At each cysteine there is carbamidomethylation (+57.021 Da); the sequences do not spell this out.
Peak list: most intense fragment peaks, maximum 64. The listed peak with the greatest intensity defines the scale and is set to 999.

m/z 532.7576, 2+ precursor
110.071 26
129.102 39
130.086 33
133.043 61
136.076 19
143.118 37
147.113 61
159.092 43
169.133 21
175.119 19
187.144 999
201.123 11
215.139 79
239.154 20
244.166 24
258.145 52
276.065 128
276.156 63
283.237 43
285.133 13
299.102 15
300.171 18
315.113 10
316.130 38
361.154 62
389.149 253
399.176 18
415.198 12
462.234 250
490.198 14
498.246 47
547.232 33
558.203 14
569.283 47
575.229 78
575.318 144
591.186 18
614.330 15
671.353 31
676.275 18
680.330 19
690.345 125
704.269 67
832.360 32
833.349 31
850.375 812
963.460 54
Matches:
1. TICDIWEK [0.99]
Modified residues: only the fixed ones
Elemental formula: C47H73N11O15S
Calculated monoisotopic mass: 1063.5008 Da
Precursor mass error: -0.2 ppm
Explained intensity: 84%
Neutral mass: 1063.501 Da
Order taken from the database: none
Peak assignments:
129.10: y1-18
130.09: y1-17
133.04: C(cam) immonium
147.11: y1
159.09: W immonium
187.14: a2
215.14: b2
258.15: y2-18
276.07: int CD
276.16: y2
300.17: int IW
316.13: int WE
389.15: int ICD
415.20: int DIW
462.23: y3
490.20: b4
575.23: int CDIW
575.32: y4
690.35: y5
832.36: y6-18
833.35: y6-17
850.38: y6
963.46: y7

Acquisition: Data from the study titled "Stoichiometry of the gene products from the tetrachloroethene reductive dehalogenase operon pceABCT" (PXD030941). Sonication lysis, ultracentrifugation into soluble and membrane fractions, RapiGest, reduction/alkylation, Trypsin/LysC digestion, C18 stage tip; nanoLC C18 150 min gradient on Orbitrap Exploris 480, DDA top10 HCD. Protein cleavage by trypsin. Mass spectrometer: Orbitrap Exploris 480.